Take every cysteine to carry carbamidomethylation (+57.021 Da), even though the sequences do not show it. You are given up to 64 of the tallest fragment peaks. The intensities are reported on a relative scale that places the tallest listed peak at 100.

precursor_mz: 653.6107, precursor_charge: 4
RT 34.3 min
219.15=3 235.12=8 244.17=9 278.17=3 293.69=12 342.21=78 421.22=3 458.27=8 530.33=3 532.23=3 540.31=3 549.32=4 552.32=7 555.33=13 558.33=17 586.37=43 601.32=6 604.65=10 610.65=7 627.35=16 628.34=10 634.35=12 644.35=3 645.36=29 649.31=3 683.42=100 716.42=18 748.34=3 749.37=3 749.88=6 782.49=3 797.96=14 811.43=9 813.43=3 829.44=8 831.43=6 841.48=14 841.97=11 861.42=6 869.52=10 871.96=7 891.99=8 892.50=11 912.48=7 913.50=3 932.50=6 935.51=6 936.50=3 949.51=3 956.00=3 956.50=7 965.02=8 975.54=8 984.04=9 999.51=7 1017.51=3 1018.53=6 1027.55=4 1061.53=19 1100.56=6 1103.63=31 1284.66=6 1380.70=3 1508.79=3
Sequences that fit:
#1 KQSTISPSTSYSLKPHSVPPVSRK 99%
Mods: none
Molecular formula: C115H191N33O36
Precursor mass error: +0.3 ppm
Intensity explained: 75%
Bond coverage: 13 of 23
Protein match: MAX gene-associated protein (MGA, Q8IWI9)
Location: 874-897
Taxon: Homo sapiens
Precursor neutral mass: 2610.414 Da
Marked peaks: 235.12 = PH internal; 293.69 = y5^2; 342.21 = y6^2; 421.22 = PHSV internal; 530.33 = a5; 540.31 = b5-H2O; 552.32 = y10^2; 558.33 = b5; 586.37 = y5; 610.65 = b17^3; 627.35 = b6-H2O; 628.34 = b6-NH3; 645.36 = b6; 683.42 = y6; 716.42 = y13^2; 782.49 = y7; 797.96 = y14^2; 811.43 = b8-H2O; 829.44 = b8; 841.48 = y15^2; 869.52 = y8; 871.96 = b16^2; 891.99 = y16^2; 912.48 = b9-H2O; 935.51 = y17^2; 956.00 = b18-H2O^2; 956.50 = b18-NH3^2; 965.02 = b18^2; 975.54 = y18-NH3^2; 984.04 = y18^2; 999.51 = b10-H2O; 1017.51 = b10; 1018.53 = y19-H2O^2; 1027.55 = y19^2; 1103.63 = y10; 1380.70 = b13; 1508.79 = b14

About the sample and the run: Organism of origin: Homo sapiens. The sample: strain: U2OS; treatment: untreated; time: 0 h; extract: His10-SUMO-2 conjugate purification (denaturing). Peptides were generated by digestion with trypsin. The experiment used HCD for fragmentation.